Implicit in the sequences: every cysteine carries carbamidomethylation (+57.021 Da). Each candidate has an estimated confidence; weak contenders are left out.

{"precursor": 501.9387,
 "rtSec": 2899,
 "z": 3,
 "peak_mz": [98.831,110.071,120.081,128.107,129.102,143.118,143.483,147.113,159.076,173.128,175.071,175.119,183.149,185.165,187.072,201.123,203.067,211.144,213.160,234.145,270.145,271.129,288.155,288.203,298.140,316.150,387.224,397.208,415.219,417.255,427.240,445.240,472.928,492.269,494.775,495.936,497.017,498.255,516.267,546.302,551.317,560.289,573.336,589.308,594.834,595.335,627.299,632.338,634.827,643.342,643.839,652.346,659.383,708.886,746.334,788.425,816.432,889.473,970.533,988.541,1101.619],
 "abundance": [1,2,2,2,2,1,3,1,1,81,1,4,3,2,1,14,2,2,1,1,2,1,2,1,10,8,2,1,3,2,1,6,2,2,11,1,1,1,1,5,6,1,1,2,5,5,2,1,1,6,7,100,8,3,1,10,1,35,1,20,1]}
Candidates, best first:
1) SLN[Deamidated]SIVTELENKR	99%
PTMs: deamidation on N3
Formula: C63H110N18O24
Monoisotopic mass: 1502.7940 Da
Error: +0.2 ppm
Explained intensity: 89%
Cleavages seen: 11 of 12
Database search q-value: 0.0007
Source protein: Chromosome condensation protein dpy-27 (dpy-27, P48996)
Position in protein: 380-392
Measured neutral mass: 1502.794 Da
Labelled peaks: 652.346 = y11 2+, 173.128 = a2, 889.473 = y7, 988.541 = y8, 201.123 = b2, 494.775 = y8 2+, 298.140 = b3-H2O, 788.425 = y6, 659.383 = y5, 316.150 = b3, 643.839 = y11-NH3 2+, 551.317 = y9 2+, 643.342 = y11-H2O 2+, 445.240 = y7 2+, 546.302 = y4, 595.335 = y10 2+ M+1, 594.834 = y10 2+, 175.119 = y1, 708.886 = y12 2+, 415.219 = int(N[Deamidated]SIV), 417.255 = y3, 203.067 = int(N[Deamidated]S), 472.928 = y12 3+, 185.165 = int(IV-CO), 288.155 = a3, 495.936 = prec-H2O 3+, 213.160 = int(IV), 516.267 = b5, 1101.619 = y9, 498.255 = b5-H2O, 970.533 = y8-H2O, 175.071 = int(N[Deamidated]S-CO)

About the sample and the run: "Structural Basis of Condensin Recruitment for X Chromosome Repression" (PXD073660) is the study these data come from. Sample source (organism): Caenorhabditis elegans. Sample details: treatment: BS3 cross-linking; dose: 0.5 mM BS3; extract: in-gel trypsin digest of cross-linked bands. Digestion enzyme: trypsin. The instrument in this experiment was Orbitrap Ascend.